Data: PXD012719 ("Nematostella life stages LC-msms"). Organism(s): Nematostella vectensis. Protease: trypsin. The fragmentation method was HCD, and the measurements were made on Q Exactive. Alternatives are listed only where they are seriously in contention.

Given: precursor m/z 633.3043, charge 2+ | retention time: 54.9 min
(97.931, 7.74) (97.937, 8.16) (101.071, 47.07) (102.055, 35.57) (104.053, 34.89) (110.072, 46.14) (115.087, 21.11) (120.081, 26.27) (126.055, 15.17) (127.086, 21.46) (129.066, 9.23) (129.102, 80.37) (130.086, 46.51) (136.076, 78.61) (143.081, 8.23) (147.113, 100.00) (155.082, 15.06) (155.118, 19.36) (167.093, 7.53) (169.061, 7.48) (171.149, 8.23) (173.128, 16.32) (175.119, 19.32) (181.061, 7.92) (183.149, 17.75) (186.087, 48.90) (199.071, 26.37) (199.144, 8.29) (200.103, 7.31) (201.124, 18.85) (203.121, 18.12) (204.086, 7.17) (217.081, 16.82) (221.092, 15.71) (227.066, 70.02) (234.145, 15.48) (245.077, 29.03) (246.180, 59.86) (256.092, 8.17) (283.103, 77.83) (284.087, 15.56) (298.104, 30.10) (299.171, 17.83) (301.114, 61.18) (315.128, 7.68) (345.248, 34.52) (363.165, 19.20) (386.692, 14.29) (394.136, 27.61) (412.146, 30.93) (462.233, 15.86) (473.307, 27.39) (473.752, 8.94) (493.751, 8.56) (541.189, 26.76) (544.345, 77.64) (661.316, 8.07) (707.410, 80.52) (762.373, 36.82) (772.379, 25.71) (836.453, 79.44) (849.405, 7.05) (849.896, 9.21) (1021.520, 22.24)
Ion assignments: 147.113 (y1 +K), 246.180 (y2 +V), 345.248 (y3 +V), 473.307 (y4 +Q), 544.345 (y5 +A), 707.410 (y6 +Y), 836.453 (y7 +E), 1021.520 (y9 +GQ), 245.077 (b2 +ED), 129.102 (y1-H2O), 130.086 (y1-NH3), 473.752 (y8-H2O²⁺), 227.066 (b2-H2O), 284.087 (b3-H2O), 412.146 (b4-H2O), 541.189 (b5-H2O), 102.055 (a1), 217.081 (a2), 171.149 (internal VV-CO), 186.087 (internal GQ), 199.144 (internal VV), 200.103 (internal AQ), 299.171 (internal AQV), 301.114 (internal DGQ), 315.128 (internal GQE), 363.165 (internal YAQ), 462.233 (internal YAQV), 101.071 (imm. Q), 136.076 (imm. Y)
ID: EDGQEYAQVVK
Estimated probability: 99%
Not ruled out: n/a
Modifications: none; Chemical formula: C54H84N14O21; Share of listed intensity explained: 64%; Neutral mass: 1264.594 Da; Order not shown by the fragments: E1-D2, G3-Q4